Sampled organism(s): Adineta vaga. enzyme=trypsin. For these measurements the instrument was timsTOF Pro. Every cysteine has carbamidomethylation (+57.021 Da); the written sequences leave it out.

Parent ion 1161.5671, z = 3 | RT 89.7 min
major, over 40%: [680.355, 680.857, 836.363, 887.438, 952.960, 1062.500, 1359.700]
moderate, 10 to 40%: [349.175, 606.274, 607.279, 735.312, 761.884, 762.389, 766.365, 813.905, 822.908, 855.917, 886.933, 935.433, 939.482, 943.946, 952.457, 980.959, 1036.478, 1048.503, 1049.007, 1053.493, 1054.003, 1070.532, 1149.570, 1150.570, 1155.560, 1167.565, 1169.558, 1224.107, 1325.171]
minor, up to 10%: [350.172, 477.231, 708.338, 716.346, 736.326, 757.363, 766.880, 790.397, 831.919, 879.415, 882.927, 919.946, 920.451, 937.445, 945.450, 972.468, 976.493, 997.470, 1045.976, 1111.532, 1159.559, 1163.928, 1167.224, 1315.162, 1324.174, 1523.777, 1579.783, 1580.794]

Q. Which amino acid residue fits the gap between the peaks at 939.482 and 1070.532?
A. Measured gap 131.050 versus residue mass 131.040: a match to methionine (M).

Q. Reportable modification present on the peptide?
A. No, nothing to report.

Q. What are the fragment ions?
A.
  349.175 y3
  477.231 y4
  606.274 y5
  735.312 y6
  836.363 y7
  935.433 y8
  1036.478 y9
  1149.570 y10
  1359.700 y12
  680.355 y12++
  761.884 y13++
  1579.783 y14
  790.397 y14++
  855.917 y15++
  919.946 y16++
  976.493 y17++
  939.482 b9
  1070.532 b10
  766.365 b14++
  822.908 b15++
  886.933 b16++
  952.457 b17++
  980.959 b18++
  1062.500 b19++
  1167.565 b21++
  1224.107 b22++
  1324.174 b24++
  1111.532 y19-NH3++
  757.363 b14-H2O++
  813.905 b15-H2O++
  943.946 b17-NH3++
  1315.162 b24-H2O++
  1155.560 precursor-H2O+++
  680.857 y12++ M+1
  762.389 y13++ M+1
  887.438 b16++ M+1
  920.451 y16++ M+1
  952.960 b17++ M+1
  1150.570 y10 M+1
  1580.794 y14 M+1

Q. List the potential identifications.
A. ASNKPVNEVMSSWTLQMGYPLLTVTEEQSDK, 99%

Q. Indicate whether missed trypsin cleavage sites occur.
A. No missed sites.

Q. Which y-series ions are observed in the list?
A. y3, y4, y5, y6, y7, y8, y9, y10, y12, y13, y14, y15, y16 and y17.

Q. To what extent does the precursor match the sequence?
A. Calculated m/z: 1161.5655; error: +1.4 ppm.

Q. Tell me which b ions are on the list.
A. b9, b10, b14, b15, b16, b17, b18, b19, b21, b22 and b24.